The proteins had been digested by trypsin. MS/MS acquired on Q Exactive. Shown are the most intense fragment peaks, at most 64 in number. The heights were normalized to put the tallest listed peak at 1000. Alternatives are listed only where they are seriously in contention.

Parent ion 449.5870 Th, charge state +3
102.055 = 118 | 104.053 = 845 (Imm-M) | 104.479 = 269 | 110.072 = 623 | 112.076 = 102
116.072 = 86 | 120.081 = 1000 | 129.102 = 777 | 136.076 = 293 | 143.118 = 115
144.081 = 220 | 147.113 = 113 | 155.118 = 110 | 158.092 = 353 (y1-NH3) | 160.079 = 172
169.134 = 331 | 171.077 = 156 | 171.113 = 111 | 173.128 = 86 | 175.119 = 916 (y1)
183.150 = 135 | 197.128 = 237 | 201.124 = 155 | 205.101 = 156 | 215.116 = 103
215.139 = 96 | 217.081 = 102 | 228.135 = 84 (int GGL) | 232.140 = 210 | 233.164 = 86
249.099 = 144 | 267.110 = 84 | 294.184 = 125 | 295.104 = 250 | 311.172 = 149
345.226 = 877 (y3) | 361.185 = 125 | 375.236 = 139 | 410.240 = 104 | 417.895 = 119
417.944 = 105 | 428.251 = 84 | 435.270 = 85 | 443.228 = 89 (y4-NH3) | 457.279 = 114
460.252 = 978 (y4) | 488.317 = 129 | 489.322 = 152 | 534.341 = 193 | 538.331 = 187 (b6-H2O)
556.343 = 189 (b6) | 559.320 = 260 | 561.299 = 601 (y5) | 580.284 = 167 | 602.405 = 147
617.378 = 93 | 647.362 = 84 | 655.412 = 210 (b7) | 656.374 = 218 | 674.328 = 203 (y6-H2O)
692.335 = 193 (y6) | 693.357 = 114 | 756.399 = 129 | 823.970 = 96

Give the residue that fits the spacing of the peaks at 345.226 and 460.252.
The gap amounts to 115.026; the matching residue is asparagine (N) with deamidation at residue mass 115.027.

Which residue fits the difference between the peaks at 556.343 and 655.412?
Difference 99.069, in line with valine (V) (residue mass 99.068).

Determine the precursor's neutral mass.
Result 1345.739 Da; calc: (m/z − 1.00728) × 3.

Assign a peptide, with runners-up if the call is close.
VKGGLTVMTN(+0.98)GIR (prob. 98%)